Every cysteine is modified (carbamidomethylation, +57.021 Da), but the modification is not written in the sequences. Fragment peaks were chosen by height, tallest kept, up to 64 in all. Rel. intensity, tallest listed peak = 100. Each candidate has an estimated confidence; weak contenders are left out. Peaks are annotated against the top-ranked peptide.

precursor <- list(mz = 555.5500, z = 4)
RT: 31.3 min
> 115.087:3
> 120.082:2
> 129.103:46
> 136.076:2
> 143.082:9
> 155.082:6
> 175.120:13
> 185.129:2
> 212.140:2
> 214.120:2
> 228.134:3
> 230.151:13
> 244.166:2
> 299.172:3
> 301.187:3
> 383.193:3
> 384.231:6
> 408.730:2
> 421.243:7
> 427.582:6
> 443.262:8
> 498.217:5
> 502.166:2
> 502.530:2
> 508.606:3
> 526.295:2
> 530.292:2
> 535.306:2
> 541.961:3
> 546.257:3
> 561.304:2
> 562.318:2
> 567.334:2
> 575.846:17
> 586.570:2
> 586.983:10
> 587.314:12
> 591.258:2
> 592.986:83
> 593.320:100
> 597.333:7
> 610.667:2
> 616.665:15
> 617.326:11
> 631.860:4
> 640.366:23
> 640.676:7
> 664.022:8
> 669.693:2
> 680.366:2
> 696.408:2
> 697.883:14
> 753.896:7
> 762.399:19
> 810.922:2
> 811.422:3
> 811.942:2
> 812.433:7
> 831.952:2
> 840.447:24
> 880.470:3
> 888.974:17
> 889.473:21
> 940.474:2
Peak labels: 115.087: int(AA-CO) | 143.082: int(AA) | 155.082: int(PG) | 175.120: y1 | 212.140: b2-H2O | 214.120: int(AAA) | 230.151: b2 | 299.172: b7²⁺ | 301.187: b3 | 383.193: int(PGVE) | 384.231: y9³⁺ | 443.262: b5 | 498.217: int(PGVED) | 508.606: y12³⁺ | 530.292: y19⁴⁺ | 567.334: y9-NH3²⁺ | 575.846: y9²⁺ | 592.986: y15³⁺ | 593.320: y15³⁺ M+1 | 597.333: b7 | 616.665: y16³⁺ | 631.860: y10-NH3²⁺ | 640.366: y10²⁺ | 664.022: y18³⁺ | 696.408: b8 | 697.883: y11²⁺ | 753.896: y12-NH3²⁺ | 762.399: y12²⁺ | 811.942: y13²⁺ | 840.447: y14²⁺ | 880.470: y15-NH3²⁺ | 888.974: y15²⁺ | 889.473: y15²⁺ M+1 | 940.474: b10
Proposed peptide: TKAAAPGVEDEPLLRENPRR, 90%
Modified residues: none
Formula: C94H159N31O31
Calculated mass: 2218.1818 Da
Mass error: -4.9 ppm
Matched intensity: 75%
Backbone bonds with an ion: 12 of 19
Protein: Ribonucleoside-diphosphate reductase subunit M2 (RRM2, P31350)
Position in protein: 60-79
Order not fixed by the main ion series: P12-R19

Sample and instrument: The sample derives from Homo sapiens. Digest: trypsin. Fragmented by HCD.